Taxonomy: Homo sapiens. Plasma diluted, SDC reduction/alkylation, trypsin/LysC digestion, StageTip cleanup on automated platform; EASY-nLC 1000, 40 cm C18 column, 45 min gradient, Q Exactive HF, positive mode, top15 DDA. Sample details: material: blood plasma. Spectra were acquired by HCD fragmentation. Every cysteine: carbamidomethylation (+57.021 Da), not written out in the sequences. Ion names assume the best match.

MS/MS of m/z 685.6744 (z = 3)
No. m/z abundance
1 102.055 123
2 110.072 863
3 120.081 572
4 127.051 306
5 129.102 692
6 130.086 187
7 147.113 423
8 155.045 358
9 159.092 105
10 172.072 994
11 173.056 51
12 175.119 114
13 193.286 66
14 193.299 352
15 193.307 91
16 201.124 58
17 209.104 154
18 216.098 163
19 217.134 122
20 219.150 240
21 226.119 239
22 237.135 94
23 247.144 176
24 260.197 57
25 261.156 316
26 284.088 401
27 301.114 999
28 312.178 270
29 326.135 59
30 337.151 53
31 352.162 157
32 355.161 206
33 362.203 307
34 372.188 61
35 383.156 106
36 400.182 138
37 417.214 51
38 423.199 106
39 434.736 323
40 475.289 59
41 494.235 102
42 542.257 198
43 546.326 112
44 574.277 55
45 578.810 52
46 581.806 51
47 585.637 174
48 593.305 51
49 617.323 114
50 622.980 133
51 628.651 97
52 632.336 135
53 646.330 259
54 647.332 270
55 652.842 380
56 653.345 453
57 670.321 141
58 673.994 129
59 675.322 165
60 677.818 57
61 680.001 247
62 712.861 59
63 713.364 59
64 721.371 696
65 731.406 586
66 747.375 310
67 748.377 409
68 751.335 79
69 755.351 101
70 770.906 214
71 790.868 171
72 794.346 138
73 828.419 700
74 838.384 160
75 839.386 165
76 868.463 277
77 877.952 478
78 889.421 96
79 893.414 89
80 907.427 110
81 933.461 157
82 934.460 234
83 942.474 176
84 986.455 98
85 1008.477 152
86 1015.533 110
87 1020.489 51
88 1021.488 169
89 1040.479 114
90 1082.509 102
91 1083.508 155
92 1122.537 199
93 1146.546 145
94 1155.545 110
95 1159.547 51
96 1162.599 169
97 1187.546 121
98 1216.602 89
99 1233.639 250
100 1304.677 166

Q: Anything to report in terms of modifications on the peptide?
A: Nope.

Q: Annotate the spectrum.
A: 102.055 Imm-E, 110.072 Imm-H, 120.081 Imm-F, 129.102 y1-H2O, 130.086 y1-NH3, 147.113 y1, 155.045 b2-NH3, 172.072 b2, 209.104 HA internal, 216.098 TN internal, 237.135 VH internal, 261.156 y2, 284.088 b3-NH3, 301.114 b3, 352.162 DVH internal, 362.203 y3, 372.188 a4, 383.156 b4-NH3, 400.182 b4, 423.199 DVHA internal, 434.736 y8^2, 475.289 y4, 546.326 y5, 581.806 y10^2, 585.637 y16^3, 617.323 y11^2, 628.651 y17^3, 652.842 y12^2, 653.345 y12^2 iso1, 680.001 parent-NH3^3, 712.861 y13-NH3^2, 713.364 y13-NH3^2 iso1, 721.371 y13^2, 731.406 y7, 751.335 b7, 755.351 b14^2, 770.906 y14^2, 790.868 b15^2, 828.419 y15^2, 868.463 y8, 877.952 y16^2, 889.421 b17-NH3^2, 893.414 b9, 933.461 y17-H2O^2, 942.474 y17^2, 1015.533 y9, 1040.479 b10, 1159.547 a11, 1162.599 y10, 1187.546 b11, 1216.602 y11-NH3, 1233.639 y11, 1304.677 y12

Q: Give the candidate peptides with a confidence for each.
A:
- GNEVDVHAAFFHGQALTNK (confidence 99%)